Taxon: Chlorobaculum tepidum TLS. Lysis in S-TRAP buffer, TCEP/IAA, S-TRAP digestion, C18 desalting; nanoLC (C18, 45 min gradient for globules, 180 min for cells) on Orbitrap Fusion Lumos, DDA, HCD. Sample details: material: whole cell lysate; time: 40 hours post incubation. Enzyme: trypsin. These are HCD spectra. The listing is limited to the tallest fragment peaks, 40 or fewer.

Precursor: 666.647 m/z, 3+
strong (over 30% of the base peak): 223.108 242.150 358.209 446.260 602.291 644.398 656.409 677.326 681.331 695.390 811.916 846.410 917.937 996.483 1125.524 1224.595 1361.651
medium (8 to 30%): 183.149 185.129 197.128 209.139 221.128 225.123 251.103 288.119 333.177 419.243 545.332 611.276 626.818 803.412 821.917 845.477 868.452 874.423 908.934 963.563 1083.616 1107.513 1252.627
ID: YSGTEVHVEGEDYLIMR
Confidence: 99%
Modified residues: none; Molecular formula: C87H132N22O30S; Calculated monoisotopic mass: 1996.9200 Da; Protein: Co-chaperonin GroES (groES, Q8KF03); Residues the ladder does not order: G3-V6, G10-D12, Y13-L14, I15-R17
Fragment annotation:
m/z 223.108: a2
m/z 251.103: b2
m/z 288.119: int(GTE)
m/z 419.243: y3
m/z 681.331: y11 2+
m/z 695.390: y5
m/z 874.423: y15 2+
m/z 908.934: y16-H2O 2+
m/z 917.937: y16 2+
m/z 996.483: y8
m/z 1107.513: y9-H2O
m/z 1125.524: y9
m/z 1224.595: y10
m/z 1361.651: y11
Further peaks fit a co-eluting peptide: YRLEDM[+15.9949]ENDGIVVLGEK, charge 3, m/z 665.99; its peaks: y3 333.177, y4 446.260, y5 545.332, y6 644.398, b5 677.326